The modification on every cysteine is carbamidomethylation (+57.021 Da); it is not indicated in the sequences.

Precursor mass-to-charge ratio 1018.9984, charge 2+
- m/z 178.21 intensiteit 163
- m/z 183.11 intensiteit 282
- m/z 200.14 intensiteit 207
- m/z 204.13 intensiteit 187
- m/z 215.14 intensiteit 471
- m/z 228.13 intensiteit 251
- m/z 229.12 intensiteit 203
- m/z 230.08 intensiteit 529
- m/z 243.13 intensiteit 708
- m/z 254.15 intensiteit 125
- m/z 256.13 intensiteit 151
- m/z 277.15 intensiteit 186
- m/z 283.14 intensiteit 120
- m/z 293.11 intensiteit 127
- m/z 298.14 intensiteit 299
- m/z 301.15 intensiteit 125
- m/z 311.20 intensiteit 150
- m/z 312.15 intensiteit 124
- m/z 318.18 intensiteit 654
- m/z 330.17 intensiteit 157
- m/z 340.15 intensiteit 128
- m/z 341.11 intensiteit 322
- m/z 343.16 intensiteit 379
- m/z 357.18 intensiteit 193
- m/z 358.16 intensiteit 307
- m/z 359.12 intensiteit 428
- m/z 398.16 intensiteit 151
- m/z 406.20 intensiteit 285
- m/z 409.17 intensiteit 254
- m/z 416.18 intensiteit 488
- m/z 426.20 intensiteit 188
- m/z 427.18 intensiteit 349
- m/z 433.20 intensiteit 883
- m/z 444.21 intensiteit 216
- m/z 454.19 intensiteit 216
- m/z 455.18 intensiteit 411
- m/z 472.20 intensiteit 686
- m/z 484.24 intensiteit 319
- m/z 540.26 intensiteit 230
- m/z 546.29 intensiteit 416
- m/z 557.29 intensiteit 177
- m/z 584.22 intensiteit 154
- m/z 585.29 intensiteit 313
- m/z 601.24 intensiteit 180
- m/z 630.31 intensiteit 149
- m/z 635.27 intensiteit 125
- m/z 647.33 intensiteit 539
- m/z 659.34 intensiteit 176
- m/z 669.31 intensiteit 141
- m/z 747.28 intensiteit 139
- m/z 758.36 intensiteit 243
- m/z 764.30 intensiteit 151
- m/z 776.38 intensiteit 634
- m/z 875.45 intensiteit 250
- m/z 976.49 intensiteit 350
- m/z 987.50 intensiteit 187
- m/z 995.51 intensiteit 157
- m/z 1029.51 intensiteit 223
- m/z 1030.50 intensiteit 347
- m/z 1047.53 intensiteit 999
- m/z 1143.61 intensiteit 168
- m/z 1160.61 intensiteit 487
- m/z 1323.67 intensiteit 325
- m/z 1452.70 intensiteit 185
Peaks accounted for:
200.14  internal NL-28
204.13  y2
215.14  a2
228.13  internal NL
229.12  internal VE
230.08  internal DN
243.13  b2
277.15  internal YI
293.11  internal EY
301.15  y3-17
318.18  y3
330.17  a3
340.15  b3-18
341.11  internal EDN-18
343.16  internal DNL
357.18  internal NLE
358.16  b3
359.12  internal EDN
406.20  internal LEY
416.18  y4-17
433.20  y4
444.21  a4
454.19  b4-18
455.18  b4-17
472.20  b4
546.29  y5
557.29  a5
585.29  b5
630.31  y6-17
647.33  y6
758.36  y7-18
776.38  y7
875.45  y8
976.49  y9
1029.51  y10-18
1030.50  y10-17
1047.53  y10
1160.61  y11
1323.67  y12
1452.70  y13
Call: IEDNLEYIATVETIDNGK
Conf.: secure, 99%
Molecular formula: C88H141N21O34 | Theoretical neutral mass: 2035.9950 Da | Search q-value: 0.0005 | From protein: Aldehyde dehydrogenase (Fjoh_2967, A5FFM7) | Position in protein: 86-103 | Taxon: Flavobacterium johnsoniae | Residues the ladder does not order: I1-E2, G17-K18

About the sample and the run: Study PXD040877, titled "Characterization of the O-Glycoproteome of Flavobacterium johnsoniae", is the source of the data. Sample from Flavobacterium johnsoniae UW101. Sample details: strain: UW101; material: soluble fraction; extract: SDS-PAGE gel bands, trypsin digest. Digestion: trypsin. Note that the instrument was Orbitrap Fusion Lumos.